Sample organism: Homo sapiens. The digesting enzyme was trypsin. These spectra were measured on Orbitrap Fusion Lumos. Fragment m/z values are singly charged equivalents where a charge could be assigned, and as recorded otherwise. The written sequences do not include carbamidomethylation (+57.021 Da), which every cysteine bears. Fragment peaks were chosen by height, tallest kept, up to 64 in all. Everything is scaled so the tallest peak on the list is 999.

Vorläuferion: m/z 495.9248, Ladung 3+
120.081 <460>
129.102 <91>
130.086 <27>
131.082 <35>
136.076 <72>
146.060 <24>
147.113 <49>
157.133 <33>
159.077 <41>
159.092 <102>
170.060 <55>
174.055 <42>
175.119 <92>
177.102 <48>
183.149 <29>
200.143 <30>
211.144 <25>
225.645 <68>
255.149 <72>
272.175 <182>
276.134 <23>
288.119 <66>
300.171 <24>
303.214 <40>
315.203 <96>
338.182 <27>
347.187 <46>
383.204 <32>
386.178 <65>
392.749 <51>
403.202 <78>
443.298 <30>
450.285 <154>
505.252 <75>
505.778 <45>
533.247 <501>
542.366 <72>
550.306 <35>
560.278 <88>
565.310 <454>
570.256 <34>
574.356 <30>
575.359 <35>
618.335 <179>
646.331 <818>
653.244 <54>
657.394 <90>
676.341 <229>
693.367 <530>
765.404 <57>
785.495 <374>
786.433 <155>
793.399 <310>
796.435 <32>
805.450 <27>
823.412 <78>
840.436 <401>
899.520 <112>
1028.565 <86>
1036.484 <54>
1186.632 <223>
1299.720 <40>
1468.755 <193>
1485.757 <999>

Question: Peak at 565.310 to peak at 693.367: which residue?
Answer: Gap 128.057: glutamine (Q), residue mass 128.059.

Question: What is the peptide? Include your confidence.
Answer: NRDFLFQDFKR
Confidence: high, 99%

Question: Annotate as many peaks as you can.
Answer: immonium F (120.081) | y1 (175.119) | y3^2+ (225.645) | internal FQ (276.134) | y2 (303.214) | y5-H2O^2+ (338.182) | y5^2+ (347.187) | b3 (386.178) | y3 (450.285) | a4 (505.252) | b4 (533.247) | y4 (565.310) | a5 (618.335) | b5 (646.331) | y5-NH3 (676.341) | y5 (693.367) | a6 (765.404) | b6 (793.399) | y6-NH3 (823.412) | y6 (840.436) | b8 (1036.484) | parent (1485.757)

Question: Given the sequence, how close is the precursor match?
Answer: The calculated m/z equals 495.9248; accordingly, the error equals +0.1 ppm.